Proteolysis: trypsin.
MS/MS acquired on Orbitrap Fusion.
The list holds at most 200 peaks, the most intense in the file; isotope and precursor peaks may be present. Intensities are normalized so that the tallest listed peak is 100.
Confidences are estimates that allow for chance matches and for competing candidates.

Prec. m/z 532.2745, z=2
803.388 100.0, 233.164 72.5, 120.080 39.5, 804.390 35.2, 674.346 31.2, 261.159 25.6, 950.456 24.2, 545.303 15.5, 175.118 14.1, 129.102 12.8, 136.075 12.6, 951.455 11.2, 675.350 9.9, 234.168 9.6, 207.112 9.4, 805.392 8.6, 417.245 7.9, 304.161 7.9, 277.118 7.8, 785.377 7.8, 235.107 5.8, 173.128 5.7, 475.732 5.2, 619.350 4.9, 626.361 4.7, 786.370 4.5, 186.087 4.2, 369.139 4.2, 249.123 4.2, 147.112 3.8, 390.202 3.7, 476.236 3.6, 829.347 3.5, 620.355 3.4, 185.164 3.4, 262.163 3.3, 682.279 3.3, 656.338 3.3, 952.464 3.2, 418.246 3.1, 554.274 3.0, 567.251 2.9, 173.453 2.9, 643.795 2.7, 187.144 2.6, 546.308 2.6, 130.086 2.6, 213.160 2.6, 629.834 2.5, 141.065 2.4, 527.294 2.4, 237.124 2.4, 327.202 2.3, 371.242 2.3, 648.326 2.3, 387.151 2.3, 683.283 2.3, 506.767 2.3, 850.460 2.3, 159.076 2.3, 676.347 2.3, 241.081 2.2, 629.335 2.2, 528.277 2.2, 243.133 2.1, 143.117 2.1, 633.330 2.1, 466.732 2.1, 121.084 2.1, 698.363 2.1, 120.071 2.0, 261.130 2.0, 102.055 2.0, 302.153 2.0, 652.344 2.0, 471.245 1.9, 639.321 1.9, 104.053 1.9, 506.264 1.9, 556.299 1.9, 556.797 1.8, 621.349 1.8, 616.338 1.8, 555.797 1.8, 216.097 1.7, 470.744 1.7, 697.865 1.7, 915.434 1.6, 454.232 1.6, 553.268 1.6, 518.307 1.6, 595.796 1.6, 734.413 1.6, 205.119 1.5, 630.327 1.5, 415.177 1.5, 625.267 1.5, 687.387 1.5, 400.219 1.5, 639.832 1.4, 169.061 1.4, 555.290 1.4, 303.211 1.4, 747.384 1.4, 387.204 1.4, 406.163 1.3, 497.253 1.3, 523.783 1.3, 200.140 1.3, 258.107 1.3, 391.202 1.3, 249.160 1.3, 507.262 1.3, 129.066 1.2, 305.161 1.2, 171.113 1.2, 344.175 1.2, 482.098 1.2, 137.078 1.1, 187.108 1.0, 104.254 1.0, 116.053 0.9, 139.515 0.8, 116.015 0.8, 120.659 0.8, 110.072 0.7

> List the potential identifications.
LFEEQLER
Chance of being right: 99%
Next best: none in contention

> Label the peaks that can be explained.
imm E at 102.055; imm F at 120.080; imm F 13C at 121.084; y1 at 175.118; a2 at 233.164; a2 13C at 234.168; LE internal at 243.133; FE-CO internal at 249.123; EQ internal at 258.107; b2 at 261.159; b2 13C at 262.163; FE internal at 277.118; y2 at 304.161; y2 13C at 305.161; EEQ-H2O internal at 369.139; EEQ internal at 387.151; b3 at 390.202; b3 13C at 391.202; y3-NH3 at 400.219; FEE internal at 406.163; y3 at 417.245; y3 13C at 418.246; y7^2+ at 475.732; y7^2+ 13C at 476.236; y4-H2O at 527.294; y4-NH3 at 528.277; y4 at 545.303; y4 13C at 546.308; y5-H2O at 656.338; y5 at 674.346; y5 13C at 675.350; y5 13C2 at 676.347; y6-H2O at 785.377; y6 at 803.388; y6 13C at 804.390; y6 13C2 at 805.392; y7 at 950.456; y7 13C at 951.455; y7 13C2 at 952.464

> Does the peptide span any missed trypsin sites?
Zero missed sites.